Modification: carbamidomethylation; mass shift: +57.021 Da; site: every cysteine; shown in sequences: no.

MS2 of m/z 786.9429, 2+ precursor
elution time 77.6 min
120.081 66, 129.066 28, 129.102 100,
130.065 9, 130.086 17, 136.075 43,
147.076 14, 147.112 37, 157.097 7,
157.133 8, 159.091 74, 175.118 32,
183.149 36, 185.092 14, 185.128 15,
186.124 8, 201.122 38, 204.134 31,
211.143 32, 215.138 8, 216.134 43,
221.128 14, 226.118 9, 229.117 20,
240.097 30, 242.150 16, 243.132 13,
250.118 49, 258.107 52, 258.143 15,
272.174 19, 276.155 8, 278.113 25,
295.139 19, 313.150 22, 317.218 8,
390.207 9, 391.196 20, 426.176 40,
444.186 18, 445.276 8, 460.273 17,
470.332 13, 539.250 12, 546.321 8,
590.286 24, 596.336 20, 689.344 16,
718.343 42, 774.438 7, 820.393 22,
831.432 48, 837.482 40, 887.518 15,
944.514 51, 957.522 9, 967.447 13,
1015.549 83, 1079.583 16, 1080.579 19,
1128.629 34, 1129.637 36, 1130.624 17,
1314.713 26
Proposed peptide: DISKLEIDLTGALGK - 99%
Modifications: none
Formula: C69H121N17O24
Precursor mass error: -3.7 ppm
Bonds covered: 9 of 14
Species: Mus musculus
Neutral mass: 1571.871 Da
Peak identities:
120.081 66 [?], 129.066 28 [?], 129.102 100 [y1-H2O],
130.065 9 [?], 130.086 17 [y1-NH3], 136.075 43 [?],
147.076 14 [?], 147.112 37 [y1], 157.097 7 [?],
157.133 8 [?], 159.091 74 [?], 175.118 32 [?],
183.149 36 [?], 185.092 14 [?], 185.128 15 [?],
186.124 8 [y2-H2O], 201.122 38 [a2], 204.134 31 [y2],
211.143 32 [?], 215.138 8 [?], 216.134 43 [?],
221.128 14 [?], 226.118 9 [?], 229.117 20 [b2],
240.097 30 [?], 242.150 16 [?], 243.132 13 [?],
250.118 49 [?], 258.107 52 [?], 258.143 15 [?],
272.174 19 [?], 276.155 8 [?], 278.113 25 [?],
295.139 19 [?], 313.150 22 [?], 317.218 8 [y3],
390.207 9 [?], 391.196 20 [?], 426.176 40 [?],
444.186 18 [?], 445.276 8 [y5], 460.273 17 [?],
470.332 13 [?], 539.250 12 [?], 546.321 8 [y6],
590.286 24 [?], 596.336 20 [?], 689.344 16 [?],
718.343 42 [?], 774.438 7 [y8], 820.393 22 [?],
831.432 48 [?], 837.482 40 [?], 887.518 15 [y9],
944.514 51 [?], 957.522 9 [?], 967.447 13 [?],
1015.549 83 [?], 1079.583 16 [?], 1080.579 19 [?],
1128.629 34 [?], 1129.637 36 [y11], 1130.624 17 [?],
1314.713 26 [?]

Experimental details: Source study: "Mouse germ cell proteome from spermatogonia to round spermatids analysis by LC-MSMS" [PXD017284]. organism=Mus musculus. Conditions of this sample: material: male germ cells; fraction: fraction 3. Proteolysis was carried out with trypsin. Spectra were recorded on Q Exactive HF using HCD fragmentation.